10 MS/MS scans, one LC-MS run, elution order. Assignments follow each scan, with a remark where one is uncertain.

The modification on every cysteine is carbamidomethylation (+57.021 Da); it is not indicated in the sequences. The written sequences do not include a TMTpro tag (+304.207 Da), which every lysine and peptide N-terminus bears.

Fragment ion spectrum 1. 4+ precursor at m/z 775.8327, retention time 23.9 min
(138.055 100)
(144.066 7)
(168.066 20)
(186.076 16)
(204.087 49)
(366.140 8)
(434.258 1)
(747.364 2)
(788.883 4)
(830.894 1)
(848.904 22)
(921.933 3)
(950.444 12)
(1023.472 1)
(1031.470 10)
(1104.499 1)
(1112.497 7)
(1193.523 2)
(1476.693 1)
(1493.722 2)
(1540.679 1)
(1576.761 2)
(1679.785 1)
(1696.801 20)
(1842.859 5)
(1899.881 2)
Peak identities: no ion series assigned
Proposed peptide: none found

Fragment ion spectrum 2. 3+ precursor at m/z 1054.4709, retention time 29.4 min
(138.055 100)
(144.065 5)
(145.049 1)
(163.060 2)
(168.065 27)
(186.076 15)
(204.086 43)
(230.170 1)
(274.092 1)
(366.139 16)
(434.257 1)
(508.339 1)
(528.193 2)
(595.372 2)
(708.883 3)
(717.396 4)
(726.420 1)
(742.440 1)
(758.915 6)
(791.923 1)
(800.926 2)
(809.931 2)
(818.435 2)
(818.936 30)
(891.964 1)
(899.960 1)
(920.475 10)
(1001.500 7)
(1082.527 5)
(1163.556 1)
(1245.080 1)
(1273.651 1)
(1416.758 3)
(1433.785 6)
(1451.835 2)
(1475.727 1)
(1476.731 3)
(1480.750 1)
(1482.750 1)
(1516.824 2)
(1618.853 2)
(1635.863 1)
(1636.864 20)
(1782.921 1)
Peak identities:
  138.055 HexNAc fragment
  144.065 HexNAc fragment
  168.065 HexNAc-2H2O
  186.076 HexNAc-H2O
  204.086 HexNAc
  366.139 HexHexNAc
  434.257 b(1)
  508.339 y(2)
  528.193 Hex2HexNAc
  595.372 y(3)
  717.396 Y0^2
  742.440 y(4)
  818.936 Y1^2
  891.964 Y1+Fuc^2
  920.475 Y2^2
  1001.500 Y3^2
  1082.527 Y4^2
  1163.556 Y5^2
  1433.785 Y0
  1636.864 Y1
  1782.921 Y1+Fuc
Proposed peptide: EN(HexNAc3Hex6Fuc1)GSFSGK (very likely, 90%)
Monoisotopic mass: 3160.3937 Da
Precursor error: -0.9 ppm
Backbone bonds with an ion: 4 of 7

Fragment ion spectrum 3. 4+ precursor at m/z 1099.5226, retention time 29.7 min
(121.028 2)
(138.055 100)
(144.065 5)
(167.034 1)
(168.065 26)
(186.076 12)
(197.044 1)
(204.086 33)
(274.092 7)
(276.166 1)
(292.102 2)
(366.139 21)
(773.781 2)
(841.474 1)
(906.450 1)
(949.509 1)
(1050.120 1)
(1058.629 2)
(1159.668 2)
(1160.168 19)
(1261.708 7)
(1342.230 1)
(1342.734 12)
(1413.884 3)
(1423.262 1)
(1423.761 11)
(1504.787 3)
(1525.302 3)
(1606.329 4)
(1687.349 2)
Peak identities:
  138.055 HexNAc fragment
  144.065 HexNAc fragment
  168.065 HexNAc-2H2O
  186.076 HexNAc-H2O
  204.086 HexNAc
  274.092 NeuAc-H2O
  276.166 y(2)
  292.102 NeuAc
  366.139 HexHexNAc
  773.781 Y1^3
  841.474 Y2^3
  949.509 Y4^3
  1058.629 Y0^2
  1160.168 Y1^2
  1261.708 Y2^2
  1342.734 Y3^2
  1413.884 b(4)
  1423.761 Y4^2
  1504.787 Y5^2
Proposed peptide: KKEDALN(HexNAc5Hex6NeuAc1)ETR (very likely, 90%)
Monoisotopic mass: 4394.0562 Da
Precursor error: +1.2 ppm
Backbone bonds with an ion: 2 of 9

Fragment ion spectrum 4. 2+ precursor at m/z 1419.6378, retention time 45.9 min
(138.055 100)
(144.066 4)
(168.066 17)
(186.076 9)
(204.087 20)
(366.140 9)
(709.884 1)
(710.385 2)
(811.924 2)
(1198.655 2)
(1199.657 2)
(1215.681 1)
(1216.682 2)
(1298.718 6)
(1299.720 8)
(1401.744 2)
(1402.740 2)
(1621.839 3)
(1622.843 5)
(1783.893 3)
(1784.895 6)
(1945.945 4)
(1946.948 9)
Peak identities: no ion series assigned
Proposed peptide: unassigned

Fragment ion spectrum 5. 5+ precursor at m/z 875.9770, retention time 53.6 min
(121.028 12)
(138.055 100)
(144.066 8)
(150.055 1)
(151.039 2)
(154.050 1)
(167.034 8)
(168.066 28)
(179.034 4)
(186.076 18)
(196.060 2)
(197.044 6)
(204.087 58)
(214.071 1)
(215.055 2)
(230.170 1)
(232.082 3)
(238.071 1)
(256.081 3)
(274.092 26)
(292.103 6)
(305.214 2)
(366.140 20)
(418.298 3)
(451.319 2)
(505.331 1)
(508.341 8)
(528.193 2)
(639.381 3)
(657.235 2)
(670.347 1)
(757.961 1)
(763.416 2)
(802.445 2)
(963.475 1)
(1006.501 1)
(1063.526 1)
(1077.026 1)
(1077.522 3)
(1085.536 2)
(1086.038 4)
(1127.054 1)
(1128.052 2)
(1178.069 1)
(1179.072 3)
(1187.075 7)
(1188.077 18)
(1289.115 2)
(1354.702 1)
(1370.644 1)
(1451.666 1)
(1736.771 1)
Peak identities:
  138.055 HexNAc fragment
  144.066 HexNAc fragment
  168.066 HexNAc-2H2O
  186.076 HexNAc-H2O
  204.087 HexNAc
  274.092 NeuAc-H2O
  292.103 NeuAc
  305.214 cleaved tag
  366.140 HexHexNAc
  418.298 b(1)
  451.319 y(1)
  505.331 b(2)
  508.341 y(2)
  528.193 Hex2HexNAc
  639.381 y(3)
  657.235 HexHexNAcNeuAc
  763.416 b(4)
  802.445 y(4)
  1006.501 b(6)
  1063.526 y(6)
  1085.536 Y0^2
  1086.038 Y0^2 13C
  1187.075 Y1^2
Proposed peptide: ISEEN(HexNAc4Hex5NeuAc2)ETTCYMGK picked at isotope +1 (very likely, 90%)
Monoisotopic mass: 4373.8303 Da
Backbone bonds with an ion: 9 of 12

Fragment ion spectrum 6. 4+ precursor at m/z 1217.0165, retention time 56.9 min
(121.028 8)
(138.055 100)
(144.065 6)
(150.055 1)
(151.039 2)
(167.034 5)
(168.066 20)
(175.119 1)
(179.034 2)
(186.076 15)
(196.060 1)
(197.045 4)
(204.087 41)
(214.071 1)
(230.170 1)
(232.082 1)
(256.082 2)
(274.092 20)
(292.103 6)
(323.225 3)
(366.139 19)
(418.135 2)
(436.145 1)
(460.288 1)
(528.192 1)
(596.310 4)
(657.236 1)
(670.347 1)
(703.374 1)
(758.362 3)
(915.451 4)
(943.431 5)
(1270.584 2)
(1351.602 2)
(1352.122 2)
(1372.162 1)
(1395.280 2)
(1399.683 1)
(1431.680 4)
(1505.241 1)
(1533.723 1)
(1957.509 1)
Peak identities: no ion series assigned
Proposed peptide: none found

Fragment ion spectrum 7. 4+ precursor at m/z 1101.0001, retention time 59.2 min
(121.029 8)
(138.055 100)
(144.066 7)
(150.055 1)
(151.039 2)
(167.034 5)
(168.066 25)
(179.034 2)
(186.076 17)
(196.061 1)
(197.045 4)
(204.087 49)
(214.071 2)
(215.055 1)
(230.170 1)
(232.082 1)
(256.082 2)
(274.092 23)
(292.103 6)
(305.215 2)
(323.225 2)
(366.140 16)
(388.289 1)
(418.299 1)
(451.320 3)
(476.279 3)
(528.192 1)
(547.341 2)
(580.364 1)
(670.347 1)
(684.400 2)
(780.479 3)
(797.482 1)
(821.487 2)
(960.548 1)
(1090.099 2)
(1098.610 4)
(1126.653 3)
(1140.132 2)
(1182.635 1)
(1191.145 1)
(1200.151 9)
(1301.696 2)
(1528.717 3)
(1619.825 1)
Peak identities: no ion series assigned
Proposed peptide: no reliable match

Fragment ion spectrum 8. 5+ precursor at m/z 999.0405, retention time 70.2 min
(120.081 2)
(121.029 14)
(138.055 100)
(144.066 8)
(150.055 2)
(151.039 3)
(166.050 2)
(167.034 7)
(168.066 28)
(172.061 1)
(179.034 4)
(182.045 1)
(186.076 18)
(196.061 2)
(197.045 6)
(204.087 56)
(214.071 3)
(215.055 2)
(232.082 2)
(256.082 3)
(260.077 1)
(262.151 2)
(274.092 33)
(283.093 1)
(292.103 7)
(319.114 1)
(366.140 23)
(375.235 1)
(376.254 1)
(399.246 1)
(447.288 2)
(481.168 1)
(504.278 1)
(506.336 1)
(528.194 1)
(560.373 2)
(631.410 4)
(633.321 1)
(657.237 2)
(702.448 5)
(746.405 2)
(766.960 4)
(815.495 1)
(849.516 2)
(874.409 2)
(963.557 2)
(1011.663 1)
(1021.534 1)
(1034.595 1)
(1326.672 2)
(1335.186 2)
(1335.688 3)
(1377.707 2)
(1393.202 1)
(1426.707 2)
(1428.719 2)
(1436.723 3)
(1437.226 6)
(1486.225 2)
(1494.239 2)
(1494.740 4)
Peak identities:
  120.081 Imm-F
  138.055 HexNAc fragment
  144.066 HexNAc fragment
  168.066 HexNAc-2H2O
  186.076 HexNAc-H2O
  204.087 HexNAc
  262.151 y(2)
  274.092 NeuAc-H2O
  292.103 NeuAc
  366.140 HexHexNAc
  375.235 y(3)
  376.254 b(1)
  447.288 b(2)
  504.278 y(4)
  528.194 Hex2HexNAc
  560.373 b(3)
  631.410 b(4)
  633.321 y(5)
  657.237 HexHexNAcNeuAc
  702.448 b(5)
  746.405 y(6)
  849.516 b(6)
  963.557 b(7)
  1021.534 y(8)
  1034.595 b(8)
  1335.186 Y0^2
  1335.688 Y0^2 13C
  1436.723 Y1^2
  1437.226 Y1^2 13C
Proposed peptide: AALAAFNAQNN(HexNAc6Hex5NeuAc1)GSNFQLEEISR picked at isotope +2 (very likely, 90%)
Monoisotopic mass: 4988.1888 Da
Backbone bonds with an ion: 14 of 21

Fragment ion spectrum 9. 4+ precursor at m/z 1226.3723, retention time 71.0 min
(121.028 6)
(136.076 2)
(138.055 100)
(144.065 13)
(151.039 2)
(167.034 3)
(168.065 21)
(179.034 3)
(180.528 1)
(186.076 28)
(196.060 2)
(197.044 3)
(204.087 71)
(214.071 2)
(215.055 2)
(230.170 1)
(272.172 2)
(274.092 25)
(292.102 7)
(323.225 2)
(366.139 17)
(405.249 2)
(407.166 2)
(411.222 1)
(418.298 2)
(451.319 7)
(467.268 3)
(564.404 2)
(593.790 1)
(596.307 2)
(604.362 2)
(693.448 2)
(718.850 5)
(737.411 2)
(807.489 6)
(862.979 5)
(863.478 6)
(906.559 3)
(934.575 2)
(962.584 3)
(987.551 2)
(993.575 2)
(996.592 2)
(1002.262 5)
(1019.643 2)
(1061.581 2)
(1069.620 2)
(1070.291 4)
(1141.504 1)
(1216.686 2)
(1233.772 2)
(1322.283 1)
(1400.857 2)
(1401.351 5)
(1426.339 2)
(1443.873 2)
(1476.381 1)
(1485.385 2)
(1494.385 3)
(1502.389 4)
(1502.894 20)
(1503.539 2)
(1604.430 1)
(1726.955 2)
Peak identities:
  138.055 HexNAc fragment
  144.065 HexNAc fragment
  168.065 HexNAc-2H2O
  186.076 HexNAc-H2O
  204.087 HexNAc
  366.139 HexHexNAc
  418.298 b(1)
  451.319 y(1)
  564.404 y(2)
  693.448 y(3)
  807.489 y(4)
  906.559 y(5)
  1019.643 y(6)
  1069.620 Y2^3
  1233.772 y(8)
  1400.857 Y0^2
  1401.351 Y0^2 13C
  1502.389 Y1^2
Proposed peptide: IFLKEVNDTLLVNELK, glycosylated (about 2102 Da of glycan, composition uncertain) (very likely, 90%)

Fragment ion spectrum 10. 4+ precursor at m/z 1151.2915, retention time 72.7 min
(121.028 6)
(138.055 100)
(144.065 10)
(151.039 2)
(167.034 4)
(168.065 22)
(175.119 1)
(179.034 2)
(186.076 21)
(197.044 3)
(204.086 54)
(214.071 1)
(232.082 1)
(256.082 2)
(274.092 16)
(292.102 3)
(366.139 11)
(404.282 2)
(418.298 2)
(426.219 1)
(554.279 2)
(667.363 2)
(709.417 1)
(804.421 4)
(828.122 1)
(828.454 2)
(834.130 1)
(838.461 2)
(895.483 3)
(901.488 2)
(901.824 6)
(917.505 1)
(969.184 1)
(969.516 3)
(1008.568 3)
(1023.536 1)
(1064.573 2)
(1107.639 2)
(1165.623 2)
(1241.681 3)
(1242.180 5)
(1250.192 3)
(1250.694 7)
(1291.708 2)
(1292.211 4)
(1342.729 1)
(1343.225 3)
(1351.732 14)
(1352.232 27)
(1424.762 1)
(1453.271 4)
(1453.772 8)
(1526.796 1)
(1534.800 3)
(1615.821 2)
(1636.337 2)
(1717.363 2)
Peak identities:
  138.055 HexNAc fragment
  144.065 HexNAc fragment
  168.065 HexNAc-2H2O
  175.119 y(1)
  186.076 HexNAc-H2O
  204.086 HexNAc
  274.092 NeuAc-H2O
  292.102 NeuAc
  366.139 HexHexNAc
  418.298 b(1)
  426.219 y(3)
  554.279 y(4)
  667.363 y(5)
  709.417 b(4)
  804.421 y(6)
  838.461 b(5)
  895.483 b(6)
  901.488 Y1^3
  901.824 Y1^3 13C
  917.505 y(7)
  969.184 Y2^3
  969.516 y(16)^2
  1008.568 b(7)
  1064.573 y(8)
  1107.639 b(8)
  1165.623 y(9)
  1250.192 Y0^2
  1250.694 Y0^2 13C
  1351.732 Y1^2
  1352.232 Y1^2 13C
  1424.762 Y1+Fuc^2
  1453.271 Y2^2
  1453.772 Y2^2 13C
Proposed peptide: LGSFEGLVN(HexNAc5Hex4Fuc1NeuAc1)LTFIHLQHNR picked at isotope +2 (very likely, 90%)
Monoisotopic mass: 4599.1334 Da
Backbone bonds with an ion: 15 of 18

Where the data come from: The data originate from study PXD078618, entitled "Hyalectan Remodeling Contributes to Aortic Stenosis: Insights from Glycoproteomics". Organism: Homo sapiens. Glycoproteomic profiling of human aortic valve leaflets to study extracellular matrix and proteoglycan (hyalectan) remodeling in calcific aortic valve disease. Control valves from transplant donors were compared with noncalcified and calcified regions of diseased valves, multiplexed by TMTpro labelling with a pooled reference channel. Guanidine HCl extracts of valve leaflets; reduction, alkylation, trypsin/LysC digestion, C18 cleanup, TMTpro 16plex labelling, HILIC-Z glycopeptide enrichment into 16 fractions; nanoLC C18 on Orbitrap Ascend with HCD-alt-EThcD. Sample conditions: material: aortic valve leaflet; extract: guanidine HCl extract, glycopeptide enriched (HILIC-Z); multiplexed groups: control valve, noncalcified and calcified regions of diseased valve, pooled reference. The protease used was trypsin. Peptides were fragmented with HCD and the spectra were recorded on Orbitrap Ascend.